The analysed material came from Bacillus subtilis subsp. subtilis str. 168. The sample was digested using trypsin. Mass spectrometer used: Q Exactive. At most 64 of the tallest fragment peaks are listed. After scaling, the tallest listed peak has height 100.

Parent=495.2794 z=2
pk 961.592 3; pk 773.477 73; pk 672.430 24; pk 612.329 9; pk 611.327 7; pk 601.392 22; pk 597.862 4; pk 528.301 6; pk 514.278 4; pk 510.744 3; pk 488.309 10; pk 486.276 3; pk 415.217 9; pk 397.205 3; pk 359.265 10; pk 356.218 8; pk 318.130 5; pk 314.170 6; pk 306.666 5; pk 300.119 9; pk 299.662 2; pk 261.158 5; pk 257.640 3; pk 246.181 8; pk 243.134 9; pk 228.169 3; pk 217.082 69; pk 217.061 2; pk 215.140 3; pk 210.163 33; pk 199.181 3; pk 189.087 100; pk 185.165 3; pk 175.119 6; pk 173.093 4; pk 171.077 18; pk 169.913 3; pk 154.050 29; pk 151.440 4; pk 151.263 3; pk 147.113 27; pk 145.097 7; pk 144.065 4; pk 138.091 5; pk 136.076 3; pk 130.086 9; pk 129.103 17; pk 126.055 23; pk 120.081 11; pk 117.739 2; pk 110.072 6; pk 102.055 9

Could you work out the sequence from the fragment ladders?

Precursor m/z 495.2794, charge 2+, neutral mass 988.544 Da.

Reading from the C-terminal end, the y series starts at water plus a proton (19.018):
y1 147.113: +128.095 = K
y2 246.181: +99.068 = V
y3 359.265: +113.084 = L/I
y4 488.309: +129.044 = E
y5 601.392: +113.083 = L/I
y6 672.430: +71.038 = A
y7 773.477: +101.047 = T
Spacing between the final y ion and MH+: 216.07 = possibly C + L/I, or D + T, or E + S (order not shown)

The b ladder begins at 1.007 (a proton) and is read from the N-terminus:
b2 217.082: +216.075 = possibly C + L/I, or D + T, or E + S (order not shown)
b3 318.130: +101.048 = T

Combined: (216.075 Da)TALELVK. These steps give only the mass of each gap. Each L may be isoleucine.

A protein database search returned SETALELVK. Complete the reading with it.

Gap 216.075 -> SE (216.075)
Calculated mass 988.544 Da; observed 988.544 Da.

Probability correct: 0.99
Peak assignments: 147.113: y1, 246.181: y2, 359.265: y3, 488.309: y4, 601.392: y5, 672.430: y6, 773.477: y7, 217.082: b2, 318.130: b3, 129.103: y1-H2O, 130.086: y1-NH3, 228.169: y2-H2O, 300.119: b3-H2O, 189.087: a2, 486.276: precursor-H2O²⁺, 145.097: internal TA-CO, 173.093: internal TA, 215.140: internal LE-CO, 243.134: internal LE, 314.170: internal ALE, 356.218: internal LEL, 415.217: internal ETAL, 102.055: Imm-E